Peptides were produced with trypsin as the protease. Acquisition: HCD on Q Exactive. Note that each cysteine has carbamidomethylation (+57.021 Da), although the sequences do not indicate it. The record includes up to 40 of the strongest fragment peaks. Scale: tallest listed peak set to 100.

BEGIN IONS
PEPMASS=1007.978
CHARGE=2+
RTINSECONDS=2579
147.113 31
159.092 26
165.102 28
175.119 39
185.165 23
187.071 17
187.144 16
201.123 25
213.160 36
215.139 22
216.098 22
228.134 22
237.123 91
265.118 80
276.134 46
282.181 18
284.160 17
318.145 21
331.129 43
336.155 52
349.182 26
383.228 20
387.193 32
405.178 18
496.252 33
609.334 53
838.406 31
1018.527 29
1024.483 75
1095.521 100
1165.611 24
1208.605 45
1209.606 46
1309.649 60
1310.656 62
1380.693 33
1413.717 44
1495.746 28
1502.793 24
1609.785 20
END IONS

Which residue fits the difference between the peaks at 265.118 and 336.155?
The two peaks differ by 71.037; this matches alanine (A), residue mass 71.037.

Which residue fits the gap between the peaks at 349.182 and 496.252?
Gap 147.070: phenylalanine (F), residue mass 147.068.

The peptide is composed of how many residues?
18 residues.

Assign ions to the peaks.
- y(1) +R, 175.119
- y(3) +SS, 349.182
- y(4) +F, 496.252
- y(5) +L, 609.334
- y(7) +ND, 838.406
- y(8) +W, 1024.483
- y(9) +A, 1095.521
- y(10) +L, 1208.605
- y(11) +T, 1309.649
- y(12) +A, 1380.693
- b(2) +TY, 265.118
- b(3) +A, 336.155
- b(3)-H2O, 318.145
- a(2), 237.123
- int TL-CO, 187.144
- int TL, 215.139
- immonium W, 159.092
- y(10) iso1, 1209.606
- y(11) iso1, 1310.656

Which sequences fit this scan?
TYAANNATLAWNDLFSSR
Reliability: highly likely

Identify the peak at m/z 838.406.
Peak m/z 838.406 -> y(7): the last 7 residues (NDLFSSR), charge 1+.